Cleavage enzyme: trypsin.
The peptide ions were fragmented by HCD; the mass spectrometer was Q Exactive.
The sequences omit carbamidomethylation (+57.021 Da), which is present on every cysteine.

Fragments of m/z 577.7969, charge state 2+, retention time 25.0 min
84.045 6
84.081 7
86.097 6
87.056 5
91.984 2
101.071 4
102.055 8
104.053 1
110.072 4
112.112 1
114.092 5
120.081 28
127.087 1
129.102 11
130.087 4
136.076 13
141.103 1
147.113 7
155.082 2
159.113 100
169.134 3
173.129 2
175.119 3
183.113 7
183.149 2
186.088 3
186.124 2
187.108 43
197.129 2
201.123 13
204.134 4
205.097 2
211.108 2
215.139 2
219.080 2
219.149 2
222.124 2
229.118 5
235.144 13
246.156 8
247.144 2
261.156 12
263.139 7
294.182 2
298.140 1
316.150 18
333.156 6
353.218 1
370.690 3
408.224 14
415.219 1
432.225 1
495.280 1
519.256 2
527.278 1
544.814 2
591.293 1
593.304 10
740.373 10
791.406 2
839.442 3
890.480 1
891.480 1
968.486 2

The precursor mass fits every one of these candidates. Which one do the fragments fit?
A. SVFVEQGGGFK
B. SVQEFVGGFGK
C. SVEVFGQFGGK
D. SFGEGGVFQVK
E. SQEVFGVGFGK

Which one? C, SVEVFGQFGGK. Matched b and y ions by option: 6 for A, 5 for B, 12 for C, 1 for D and 3 for E.

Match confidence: 0.99
Matched peaks:
a2	159.11
b2	187.11
Imm-F	120.08
b3	316.15
y4	408.22
internal VE-CO	201.12
y3	261.16
y1-H2O	129.10
y7	740.37
y6	593.30
Imm-E	102.06
Imm-K-NH3	84.08
y1	147.11
internal FGQ	333.16
Imm-E-H2O	84.05
internal VE	229.12
Imm-Q	101.07
y1-NH3	130.09
y2	204.13
y8	839.44
internal GQ	186.09
y7++	370.69
internal FG	205.10
y2-H2O	186.12
internal VE-H2O	211.11
y9	968.49
internal VF	247.14
y5-NH3	519.26
internal VF-CO	219.15
b3-H2O	298.14
internal VFGQ	432.23
b4	415.22